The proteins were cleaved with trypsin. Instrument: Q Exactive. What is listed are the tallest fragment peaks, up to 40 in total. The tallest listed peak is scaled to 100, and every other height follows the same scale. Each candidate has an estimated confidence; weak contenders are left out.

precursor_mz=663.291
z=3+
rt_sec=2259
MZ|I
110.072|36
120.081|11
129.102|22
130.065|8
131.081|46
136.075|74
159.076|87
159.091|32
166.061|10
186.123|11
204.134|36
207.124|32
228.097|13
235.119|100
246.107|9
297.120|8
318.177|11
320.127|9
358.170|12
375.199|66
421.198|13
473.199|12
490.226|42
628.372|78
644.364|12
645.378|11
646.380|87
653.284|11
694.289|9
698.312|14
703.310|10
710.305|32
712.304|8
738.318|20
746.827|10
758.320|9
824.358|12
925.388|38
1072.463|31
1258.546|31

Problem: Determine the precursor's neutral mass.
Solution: Mass (neutral) 1986.851 Da, computed as (m/z − 1.00728) × 3.

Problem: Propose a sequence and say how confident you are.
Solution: TGSSYPHWFTNGYDGNGK
Conf.: almost certain, 99%
Other possibilities: none found

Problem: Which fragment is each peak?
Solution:
ion	m/z
H immonium	110.072
F immonium	120.081
y_1-H2O	129.102
a_2	131.081
Y immonium	136.075
b_2	159.076
W immonium	159.091
y_2-H2O	186.123
y_2	204.134
int(PH-CO)	207.124
b_3-H2O	228.097
int(PH)	235.119
b_3	246.107
y_3	318.177
y_4-NH3	358.170
y_4	375.199
int(PHW)	421.198
y_5-NH3	473.199
y_5	490.226
y_6	653.284
y_12++	698.312
y_7	710.305
b_7-H2O	712.304
y_13-NH3++	738.318
y_13++	746.827
y_8	824.358
y_9	925.388
y_10	1072.463
y_11	1258.546

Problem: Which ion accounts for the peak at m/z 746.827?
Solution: The peak at m/z 746.827 is y_13++: the last 13 residues (PHWFTNGYDGNGK), charge 2+.